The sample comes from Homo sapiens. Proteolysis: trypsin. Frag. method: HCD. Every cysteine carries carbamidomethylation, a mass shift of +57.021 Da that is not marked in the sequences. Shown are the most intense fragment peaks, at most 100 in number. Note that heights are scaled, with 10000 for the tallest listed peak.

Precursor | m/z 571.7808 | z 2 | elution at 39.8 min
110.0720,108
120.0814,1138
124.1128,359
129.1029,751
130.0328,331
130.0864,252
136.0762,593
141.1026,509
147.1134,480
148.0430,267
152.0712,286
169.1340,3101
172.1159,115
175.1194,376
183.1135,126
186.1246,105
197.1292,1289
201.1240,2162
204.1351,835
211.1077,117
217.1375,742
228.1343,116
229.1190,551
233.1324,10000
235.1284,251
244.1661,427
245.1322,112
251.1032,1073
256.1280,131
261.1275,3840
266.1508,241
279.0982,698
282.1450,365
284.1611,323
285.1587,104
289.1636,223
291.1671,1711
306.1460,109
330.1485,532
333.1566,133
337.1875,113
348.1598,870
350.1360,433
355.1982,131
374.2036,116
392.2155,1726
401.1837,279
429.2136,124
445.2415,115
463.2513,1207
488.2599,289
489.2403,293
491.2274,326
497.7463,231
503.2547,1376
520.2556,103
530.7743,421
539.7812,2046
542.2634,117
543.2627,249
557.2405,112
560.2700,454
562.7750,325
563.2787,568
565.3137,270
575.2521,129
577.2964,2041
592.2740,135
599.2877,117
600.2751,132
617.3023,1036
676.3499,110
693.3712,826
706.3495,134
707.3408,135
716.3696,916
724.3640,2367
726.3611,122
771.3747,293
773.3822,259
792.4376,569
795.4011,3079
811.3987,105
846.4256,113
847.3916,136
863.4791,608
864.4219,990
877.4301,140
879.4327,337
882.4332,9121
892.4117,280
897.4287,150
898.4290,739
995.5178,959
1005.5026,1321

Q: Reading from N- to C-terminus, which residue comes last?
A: Lysine, K.

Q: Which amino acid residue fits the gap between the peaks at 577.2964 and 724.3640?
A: The step is 147.0676; phenylalanine (F) has residue mass 147.0684 and matches it.

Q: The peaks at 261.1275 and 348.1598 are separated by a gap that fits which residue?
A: gap=87.0323; residue=serine (S); residue mass=87.0320

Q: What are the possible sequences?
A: M(ox)LSAFNATSGK
ID confidence: 99%
Close rivals: none in contention

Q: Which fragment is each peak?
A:
147.11 → y1
204.14 → y2
291.17 → y3
392.22 → y4
463.25 → y5
577.30 → y6
724.36 → y7
795.40 → y8
882.43 → y9
995.52 → y10
261.13 → b2
348.16 → b3
129.10 → y1-H2O
130.09 → y1-NH3
186.12 → y2-H2O
374.20 → y4-H2O
445.24 → y5-H2O
560.27 → y6-NH3
706.35 → y7-H2O
707.34 → y7-NH3
864.42 → y9-H2O
197.13 → b2-CH4SO
284.16 → b3-CH4SO
330.15 → b3-H2O
355.20 → b4-CH4SO
401.18 → b4-H2O
233.13 → a2
539.78 → precursor-CH4SO++
562.78 → precursor-H2O++
183.11 → int LS-H2O
201.12 → int LS
306.15 → int SAF
333.16 → int AFN
120.08 → imm(F)

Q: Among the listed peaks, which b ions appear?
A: b2 and b3.